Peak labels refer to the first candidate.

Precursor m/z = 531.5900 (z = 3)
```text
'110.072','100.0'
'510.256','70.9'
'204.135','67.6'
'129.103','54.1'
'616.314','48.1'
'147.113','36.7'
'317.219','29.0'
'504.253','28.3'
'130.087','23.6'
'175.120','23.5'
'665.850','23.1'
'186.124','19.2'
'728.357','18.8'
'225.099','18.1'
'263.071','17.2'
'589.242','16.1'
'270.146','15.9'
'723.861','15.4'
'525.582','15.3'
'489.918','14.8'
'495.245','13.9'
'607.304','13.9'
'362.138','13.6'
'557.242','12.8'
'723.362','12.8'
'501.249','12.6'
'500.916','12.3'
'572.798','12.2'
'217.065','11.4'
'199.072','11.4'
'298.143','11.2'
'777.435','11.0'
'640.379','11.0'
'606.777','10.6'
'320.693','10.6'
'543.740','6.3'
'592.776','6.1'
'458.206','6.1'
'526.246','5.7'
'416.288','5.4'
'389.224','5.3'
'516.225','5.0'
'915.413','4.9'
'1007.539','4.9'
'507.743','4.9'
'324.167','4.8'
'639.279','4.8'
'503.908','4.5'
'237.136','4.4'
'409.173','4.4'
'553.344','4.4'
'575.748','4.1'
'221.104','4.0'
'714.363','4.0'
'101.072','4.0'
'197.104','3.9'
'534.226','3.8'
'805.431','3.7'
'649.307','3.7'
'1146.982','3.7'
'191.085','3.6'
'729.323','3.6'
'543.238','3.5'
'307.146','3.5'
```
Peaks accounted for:
110.072  immonium H
510.256  precursor-CH4SO^3+
204.135  y2
129.103  y1-H2O
616.314  y11^2+
147.113  y1
317.219  y3
130.087  y1-NH3
665.850  y12^2+
186.124  y2-H2O
225.099  SH internal
263.071  b2
589.242  b10^2+
723.861  y13^2+ isotope
525.582  precursor-H2O^3+
607.304  y11-H2O^2+
362.138  b3
723.362  y13^2+
572.798  y10^2+
199.072  b2-CH4SO
298.143  b3-CH4SO
777.435  y7
640.379  y6
320.693  y6^2+
416.288  y4
389.224  y7^2+
324.167  VSH internal
237.136  HV internal
553.344  y5
714.363  y13-H2O^2+
197.104  SH-CO internal
Putative IDs:
1. M[+15.9949]DVSHTEHSHVIGK 99%
PTMs: oxidation on M1
Elemental formula: C66H105N21O23S
Error: +4.3 ppm
Protein: Protein bicaudal C homolog 1 (BICC1, Q9H694)
Residues: 137-150
Species: Homo sapiens
Residues whose order the peaks leave open: H5-E7

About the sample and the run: The sample under study is from Homo sapiens. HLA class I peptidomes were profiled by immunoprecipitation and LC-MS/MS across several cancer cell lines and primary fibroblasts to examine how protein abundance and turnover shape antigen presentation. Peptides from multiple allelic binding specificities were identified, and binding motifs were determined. Recorded for this sample: material: cells; extract: HLA class I bound peptides (immunoprecipitation); fraction: SCX fraction 3. Ion dissociation was performed by HCD.